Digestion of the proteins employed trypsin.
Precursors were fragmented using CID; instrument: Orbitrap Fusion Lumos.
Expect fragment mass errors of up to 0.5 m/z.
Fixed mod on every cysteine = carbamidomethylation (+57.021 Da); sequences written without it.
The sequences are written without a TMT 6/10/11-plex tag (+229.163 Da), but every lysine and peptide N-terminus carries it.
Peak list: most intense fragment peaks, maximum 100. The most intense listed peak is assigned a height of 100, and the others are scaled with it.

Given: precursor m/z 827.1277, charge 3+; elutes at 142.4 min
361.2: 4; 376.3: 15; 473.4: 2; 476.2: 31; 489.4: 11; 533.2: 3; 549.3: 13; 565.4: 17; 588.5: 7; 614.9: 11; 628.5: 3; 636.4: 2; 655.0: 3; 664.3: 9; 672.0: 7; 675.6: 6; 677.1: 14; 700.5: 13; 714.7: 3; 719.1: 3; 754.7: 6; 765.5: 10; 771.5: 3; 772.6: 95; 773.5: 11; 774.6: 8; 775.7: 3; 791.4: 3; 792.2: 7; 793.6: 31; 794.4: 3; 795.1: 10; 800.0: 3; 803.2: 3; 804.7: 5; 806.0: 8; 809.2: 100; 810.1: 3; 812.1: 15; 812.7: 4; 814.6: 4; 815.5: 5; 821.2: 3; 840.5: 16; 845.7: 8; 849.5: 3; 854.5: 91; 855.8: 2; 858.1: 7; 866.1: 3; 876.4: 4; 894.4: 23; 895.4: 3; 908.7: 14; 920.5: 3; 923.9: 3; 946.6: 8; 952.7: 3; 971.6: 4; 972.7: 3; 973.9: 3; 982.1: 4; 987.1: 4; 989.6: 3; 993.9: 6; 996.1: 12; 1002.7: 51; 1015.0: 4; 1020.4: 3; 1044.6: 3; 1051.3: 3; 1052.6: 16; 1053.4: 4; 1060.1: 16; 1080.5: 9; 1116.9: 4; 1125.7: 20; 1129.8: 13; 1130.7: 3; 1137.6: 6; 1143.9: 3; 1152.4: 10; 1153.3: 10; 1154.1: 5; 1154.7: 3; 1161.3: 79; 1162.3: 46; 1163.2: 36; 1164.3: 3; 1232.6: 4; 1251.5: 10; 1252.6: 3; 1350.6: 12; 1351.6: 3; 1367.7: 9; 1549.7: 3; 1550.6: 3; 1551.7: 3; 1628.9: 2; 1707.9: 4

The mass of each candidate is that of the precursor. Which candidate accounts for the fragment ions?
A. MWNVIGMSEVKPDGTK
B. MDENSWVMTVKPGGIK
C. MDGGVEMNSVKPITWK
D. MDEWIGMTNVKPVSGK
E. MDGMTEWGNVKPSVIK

E

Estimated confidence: near certain
Marked peaks:
  361.2 b1
  376.3 y1
  476.2 b2
  489.4 y2
  533.2 b3
  565.4 y6^2
  588.5 y3
  614.9 y7^2
  664.3 b4
  672.0 y8^2
  700.5 y9^2
  765.5 b5
  772.6 y5
  773.5 y5 iso1
  793.6 y10^2
  845.7 b11-H2O^2
  854.5 b11^2
  858.1 y11^2
  876.4 b6-H2O
  894.4 b6
  895.4 b6 iso1
  908.7 y12^2
  946.6 b13^2
  996.1 b14^2
  1002.7 y14^2
  1052.6 b15^2
  1060.1 y15^2
  1080.5 b7
  1129.8 y6
  1130.7 y6 iso1
  1137.6 b8
  1251.5 b9
  1252.6 b9 iso1
  1350.6 b10
  1351.6 b10 iso1
  1707.9 b11